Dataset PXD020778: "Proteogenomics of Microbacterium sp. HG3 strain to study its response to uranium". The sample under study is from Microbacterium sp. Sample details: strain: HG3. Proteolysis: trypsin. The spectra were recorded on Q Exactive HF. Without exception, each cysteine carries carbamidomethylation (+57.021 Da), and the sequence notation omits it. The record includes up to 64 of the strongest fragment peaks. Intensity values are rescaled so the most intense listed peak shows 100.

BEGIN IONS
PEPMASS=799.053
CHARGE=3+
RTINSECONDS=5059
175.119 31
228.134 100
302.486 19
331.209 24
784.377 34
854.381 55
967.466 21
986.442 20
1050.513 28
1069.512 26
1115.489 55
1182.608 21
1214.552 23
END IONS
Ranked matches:
1. RFDANSYITLVEAMNSHDVGR (prob. 75%)
2. RFDANSYLTLVEAMNSHDVGR (prob. 15%)
Neutral mass: 2394.137 Da
Labelled peaks, assuming the first: 175.12 y1; 331.21 y3; 784.38 y7; 986.44 y9; 1115.49 y10; 1214.55 y11; 854.38 b7; 967.47 b8; 1050.51 b9-18